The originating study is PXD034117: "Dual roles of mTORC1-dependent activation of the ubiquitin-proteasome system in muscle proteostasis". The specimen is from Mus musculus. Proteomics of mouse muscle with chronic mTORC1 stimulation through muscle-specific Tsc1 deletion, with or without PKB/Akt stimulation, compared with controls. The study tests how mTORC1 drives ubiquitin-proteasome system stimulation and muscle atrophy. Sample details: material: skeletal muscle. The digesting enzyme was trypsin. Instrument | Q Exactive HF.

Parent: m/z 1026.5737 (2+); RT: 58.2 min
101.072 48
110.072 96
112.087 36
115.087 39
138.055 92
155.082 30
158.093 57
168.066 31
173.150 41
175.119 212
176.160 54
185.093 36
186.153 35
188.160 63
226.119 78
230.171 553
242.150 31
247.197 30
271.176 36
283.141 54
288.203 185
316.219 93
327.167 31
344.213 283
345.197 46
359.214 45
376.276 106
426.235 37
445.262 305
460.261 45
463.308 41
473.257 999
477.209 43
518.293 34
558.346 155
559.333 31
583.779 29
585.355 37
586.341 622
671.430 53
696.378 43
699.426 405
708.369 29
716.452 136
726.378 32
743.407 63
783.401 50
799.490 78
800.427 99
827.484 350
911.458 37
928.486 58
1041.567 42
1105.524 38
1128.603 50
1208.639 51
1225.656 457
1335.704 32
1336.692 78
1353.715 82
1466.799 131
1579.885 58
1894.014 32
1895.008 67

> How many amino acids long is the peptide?
Residues: 16.

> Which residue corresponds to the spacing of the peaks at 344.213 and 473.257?
gap=129.044; residue=glutamate (E); residue mass=129.043

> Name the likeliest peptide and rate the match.
[+229.1629]-NEILQPSLQGPQTELR
ID confidence: 0.99

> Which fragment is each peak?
{"101.072": "imm. Q", "112.087": "imm. R-NH3", "155.082": "int. GP", "158.093": "y1-NH3", "175.119": "y1", "185.093": "int. PS", "226.119": "int. QP", "230.171": "cleaved tag", "242.150": "int. LQ", "271.176": "y2-NH3", "283.141": "int. QGP", "288.203": "y2", "316.219": "a1", "327.167": "int. PQT", "344.213": "b1", "426.235": "int. LQPS", "445.262": "a2", "473.257": "b2", "518.293": "y4", "558.346": "a3", "586.341": "b3", "671.430": "a4", "699.426": "b4", "726.378": "y6-NH3", "743.407": "y6", "783.401": "y7-NH3", "799.490": "a5", "800.427": "y7", "827.484": "b5", "911.458": "y8-NH3", "928.486": "y8", "1041.567": "y9", "1128.603": "y10", "1208.639": "y11-NH3", "1225.656": "y11", "1335.704": "y12-H2O", "1336.692": "y12-NH3", "1353.715": "y12", "1466.799": "y13", "1579.885": "y14"}

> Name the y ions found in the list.
y1, y2, y4, y6, y7, y8, y9, y10, y11, y12, y13 and y14.

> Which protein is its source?
Kelch-like protein 22 (Klhl22, Q99JN2), residues 279 to 294.

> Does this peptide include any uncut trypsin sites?
No missed cleavages.

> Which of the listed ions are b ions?
b1, b2, b3, b4 and b5.